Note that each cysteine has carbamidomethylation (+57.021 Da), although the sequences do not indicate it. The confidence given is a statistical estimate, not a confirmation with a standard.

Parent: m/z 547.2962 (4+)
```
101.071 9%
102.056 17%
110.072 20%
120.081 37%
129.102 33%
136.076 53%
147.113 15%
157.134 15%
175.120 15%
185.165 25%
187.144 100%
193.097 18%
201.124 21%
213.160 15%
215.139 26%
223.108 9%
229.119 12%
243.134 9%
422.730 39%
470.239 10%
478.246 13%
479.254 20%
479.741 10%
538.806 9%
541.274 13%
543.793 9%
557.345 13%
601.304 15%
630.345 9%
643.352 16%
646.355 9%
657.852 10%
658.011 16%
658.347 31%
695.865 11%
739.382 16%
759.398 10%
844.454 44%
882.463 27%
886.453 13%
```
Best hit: TLTGKEIEIDIEPTDKVER
How sure: 90%
Other possibilities: none
Modifications: none
Elemental formula: C94H160N24O35
Theoretical neutral mass: 2185.1478 Da
Bonds covered: 8 of 18
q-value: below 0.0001
Protein: Ubiquitin-like protein NEDD8 (Nedd8, P29595)
Precursor neutral mass: 2185.156 Da
Order not fixed by the main ion series: T1-L2, T3-E6, I7-E8, I11-E12, P13-T14, D15-E18
Ion assignments:
175.120 y(1)
646.355 y(5)
844.454 y(7)
422.730 y(7)^2+
543.793 y(9)^2+
601.304 y(10)^2+
657.852 y(11)^2+
658.011 y(17)^3+
215.139 b(2)
630.345 b(6)
478.246 y(8)-H2O^2+
187.144 a(2)
102.056 E immonium
658.347 y(17)^3+ M+1

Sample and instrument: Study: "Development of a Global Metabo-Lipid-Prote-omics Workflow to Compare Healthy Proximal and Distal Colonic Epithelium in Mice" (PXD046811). The biological material was derived from Mus musculus. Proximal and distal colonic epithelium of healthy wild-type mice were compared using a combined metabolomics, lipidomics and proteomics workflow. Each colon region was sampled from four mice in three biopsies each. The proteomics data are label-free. Sample conditions: genotype: wild type; health: healthy. Digested with trypsin. The spectra come from Q Exactive HF-X, and fragmentation was by HCD.